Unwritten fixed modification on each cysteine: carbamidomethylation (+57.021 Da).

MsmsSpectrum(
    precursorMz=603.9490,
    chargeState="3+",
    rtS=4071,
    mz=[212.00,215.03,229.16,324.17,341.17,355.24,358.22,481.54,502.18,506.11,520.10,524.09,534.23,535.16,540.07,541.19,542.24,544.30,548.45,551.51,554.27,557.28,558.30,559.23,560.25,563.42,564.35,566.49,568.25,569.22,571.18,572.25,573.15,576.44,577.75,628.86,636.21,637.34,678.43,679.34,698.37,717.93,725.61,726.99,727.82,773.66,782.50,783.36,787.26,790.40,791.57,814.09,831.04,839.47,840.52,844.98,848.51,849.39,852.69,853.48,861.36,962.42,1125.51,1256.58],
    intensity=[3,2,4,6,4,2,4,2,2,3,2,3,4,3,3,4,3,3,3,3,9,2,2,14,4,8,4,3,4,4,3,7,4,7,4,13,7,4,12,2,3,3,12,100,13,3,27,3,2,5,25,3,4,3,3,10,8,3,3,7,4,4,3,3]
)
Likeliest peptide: NNEPVMYTYDEYK(+8.01)K(+8.01) (99%)
Formula: C68[13C]12H116N14[15N]4O27S
Theoretical neutral mass: 1808.8262 Da
Bonds covered: 8 of 13
From protein: Collagen alpha-1(VIII) chain (COL8A1, P27658)
Residues: 681-694
Species: Homo sapiens
Precursor neutral mass: 1808.825 Da
Residues whose order the peaks leave open: D10-K14
Identified fragments: 726.99 y11^2+, 782.50 y12-H2O^2+, 791.57 y12^2+, 628.86 y9^2+, 678.43 y10^2+, 554.27 b5, 848.51 b7 or y13^2+, 563.42 y8^2+, 358.22 b3, 229.16 b2, 341.17 b3-NH3, 861.36 y6, 962.42 y7, 698.37 y5, 1125.51 y8, 1256.58 y9

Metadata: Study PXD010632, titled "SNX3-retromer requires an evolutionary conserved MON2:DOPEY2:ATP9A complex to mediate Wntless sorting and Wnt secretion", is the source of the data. This one is from Homo sapiens. Conditions of this sample: strain: RPE-1; material: cell lysate; extract: GFP nanotrap immunoprecipitation; silac channels: GFP (light), GFP-SNX3 (medium), GFP-SNX12 (heavy). The protease here was trypsin. Precursors were fragmented using CID; instrument: LTQ Orbitrap Velos. Expect fragment mass errors of up to 0.5 m/z.